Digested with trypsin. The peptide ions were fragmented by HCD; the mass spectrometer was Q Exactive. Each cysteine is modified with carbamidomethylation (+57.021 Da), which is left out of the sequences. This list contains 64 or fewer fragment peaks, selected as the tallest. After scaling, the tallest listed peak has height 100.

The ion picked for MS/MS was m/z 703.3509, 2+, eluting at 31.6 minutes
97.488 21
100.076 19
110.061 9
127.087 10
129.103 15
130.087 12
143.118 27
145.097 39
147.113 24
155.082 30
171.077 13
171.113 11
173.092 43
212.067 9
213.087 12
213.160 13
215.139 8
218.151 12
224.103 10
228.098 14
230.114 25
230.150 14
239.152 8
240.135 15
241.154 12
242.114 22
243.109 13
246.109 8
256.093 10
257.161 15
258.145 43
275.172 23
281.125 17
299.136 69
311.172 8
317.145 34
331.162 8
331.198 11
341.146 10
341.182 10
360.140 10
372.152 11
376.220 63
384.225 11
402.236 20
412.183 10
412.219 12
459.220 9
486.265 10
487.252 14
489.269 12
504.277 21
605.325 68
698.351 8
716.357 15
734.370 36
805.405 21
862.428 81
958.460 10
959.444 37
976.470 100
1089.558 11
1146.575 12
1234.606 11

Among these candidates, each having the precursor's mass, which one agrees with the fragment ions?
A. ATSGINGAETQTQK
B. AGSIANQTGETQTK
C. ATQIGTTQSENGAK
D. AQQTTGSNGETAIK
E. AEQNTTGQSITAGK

Answer: A, ATSGINGAETQTQK. Ion types: b and y; matched: 13 for A, 2 for B, 4 for C, 1 for D and 3 for E.

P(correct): 0.99
Peak labels: 976.470 y(9), 862.428 y(8), 299.136 b(4)-H2O, 605.325 y(5), 376.220 y(3), 258.145 y(2)-NH3, 173.092 b(2), 145.097 a(2), 959.444 y(9)-NH3, 734.370 y(6), 317.145 b(4), 155.082 b(2)-H2O, 143.118 internal GI-CO, 230.114 internal TQ, 147.113 y(1), 275.172 y(2), 242.114 b(3)-H2O, 805.405 y(7), 504.277 y(4), 129.103 y(1)-H2O, 257.161 y(2)-H2O, 716.357 y(6)-H2O, 487.252 y(4)-NH3, 228.098 internal TSG-H2O, 243.109 internal NGA, 130.087 y(1)-NH3, 1146.575 y(11), 412.219 b(5)-H2O, 171.113 internal GI, 1089.558 y(10), 372.152 internal NGAE, 958.460 y(9)-H2O, 486.265 y(4)-H2O, 459.220 internal TQTQ, 331.162 internal TQT, 246.109 internal TSG